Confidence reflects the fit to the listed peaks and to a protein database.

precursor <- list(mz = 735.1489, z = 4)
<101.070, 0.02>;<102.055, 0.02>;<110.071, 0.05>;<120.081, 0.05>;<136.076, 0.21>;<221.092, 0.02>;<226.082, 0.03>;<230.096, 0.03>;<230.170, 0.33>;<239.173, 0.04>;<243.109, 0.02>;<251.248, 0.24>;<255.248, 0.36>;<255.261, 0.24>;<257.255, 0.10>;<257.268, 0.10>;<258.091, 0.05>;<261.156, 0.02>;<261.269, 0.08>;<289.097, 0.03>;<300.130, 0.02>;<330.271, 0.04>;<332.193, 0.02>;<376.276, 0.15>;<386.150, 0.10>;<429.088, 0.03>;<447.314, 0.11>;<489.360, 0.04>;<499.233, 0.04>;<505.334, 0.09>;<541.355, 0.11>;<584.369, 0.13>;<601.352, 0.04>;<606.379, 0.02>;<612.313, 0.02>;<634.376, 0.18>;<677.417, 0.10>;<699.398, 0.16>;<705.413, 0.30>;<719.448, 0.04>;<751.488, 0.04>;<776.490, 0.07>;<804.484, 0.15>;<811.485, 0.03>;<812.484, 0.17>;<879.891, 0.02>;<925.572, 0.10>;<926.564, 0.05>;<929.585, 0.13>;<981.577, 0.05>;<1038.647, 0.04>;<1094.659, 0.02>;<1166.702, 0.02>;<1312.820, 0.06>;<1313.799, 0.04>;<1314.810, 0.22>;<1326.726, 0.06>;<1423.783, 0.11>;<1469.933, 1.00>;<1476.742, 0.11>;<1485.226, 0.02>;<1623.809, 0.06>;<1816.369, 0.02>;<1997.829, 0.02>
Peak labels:
ion	m/z
y1 +K[TMT6plex]	376.276
y2 +A	447.314
y3 +H	584.369
y4 +D	699.398
y5 +L	812.484
y6 +L	925.572
y7 +L	1038.647
y8 +Q	1166.702
y9 +C[Carbamidomethyl]	1326.726
y10 +P	1423.783
b2 +K[TMT6plex]F	505.334
b3 +E	634.376
b4 +A	705.413
b5 +V	804.484
a1	330.271
a3	606.379
a4	677.417
a5	776.490
internal-GNQ	300.130
internal-PC[Carbamidomethyl]Q	386.150
internal-PC[Carbamidomethyl]QL	499.233
internal-PC[Carbamidomethyl]QLL	612.313
imm(Q)	101.070
imm(E)	102.055
imm(H)	110.071
imm(F)	120.081
imm(Y)	136.076
cleaved tag	230.170
Sequence: K[TMT6plex]FEAVYGNQFTPC[Carbamidomethyl]QLLLDHAK[TMT6plex] (confidence 80%) / [TMT6plex]-KFEAVYGNQFTPC[Carbamidomethyl]QLLLDHAK[TMT6plex] (confidence 20%)
Same sequence; the site is what is uncertain.
Source protein: enoyl-CoA hydratase (A0A3Q2EJ81); Residues: 615-635

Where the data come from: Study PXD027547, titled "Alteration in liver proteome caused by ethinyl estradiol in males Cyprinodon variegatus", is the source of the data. Species of origin: Cyprinodon variegatus. Experimental condition: run type: fraction series; material: liver; sex: male; TMT mix: 5 ethinyl estradiol 100 ng/L pools and 5 solvent control (DMSO) pools; time: 7 days exposure. The digesting enzyme was trypsin. The instrument used was LTQ Orbitrap Elite.